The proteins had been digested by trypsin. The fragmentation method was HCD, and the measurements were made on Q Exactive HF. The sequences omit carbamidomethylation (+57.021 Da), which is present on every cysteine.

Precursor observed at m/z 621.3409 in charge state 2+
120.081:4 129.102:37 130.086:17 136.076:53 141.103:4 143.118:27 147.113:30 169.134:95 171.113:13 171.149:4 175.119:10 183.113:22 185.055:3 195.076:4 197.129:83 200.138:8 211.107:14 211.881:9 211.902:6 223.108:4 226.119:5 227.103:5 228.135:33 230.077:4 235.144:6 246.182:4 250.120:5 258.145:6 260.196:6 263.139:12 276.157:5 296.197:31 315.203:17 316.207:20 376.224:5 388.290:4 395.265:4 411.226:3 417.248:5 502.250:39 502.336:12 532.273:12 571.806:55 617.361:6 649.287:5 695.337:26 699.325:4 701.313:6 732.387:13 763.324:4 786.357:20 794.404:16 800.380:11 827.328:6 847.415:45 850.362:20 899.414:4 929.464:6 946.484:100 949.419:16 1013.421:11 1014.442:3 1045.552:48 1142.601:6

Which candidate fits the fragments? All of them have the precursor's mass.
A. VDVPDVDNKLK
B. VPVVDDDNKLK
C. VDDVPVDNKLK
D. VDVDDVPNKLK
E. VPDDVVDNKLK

B, sequence VPVVDDDNKLK.

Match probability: 0.99
Ion assignments: y1-H2O 129.102; y1-NH3 130.086; y1 147.113; a2 169.134; b2 197.129; DN internal 230.077; y2 260.196; b3 296.197; y3 388.290; b4 395.265; PVVD internal 411.226; y4 502.336; y10++ 571.806; y5 617.361; y6 732.387; y7 847.415; y8-NH3 929.464; y8 946.484; y9 1045.552; y10 1142.601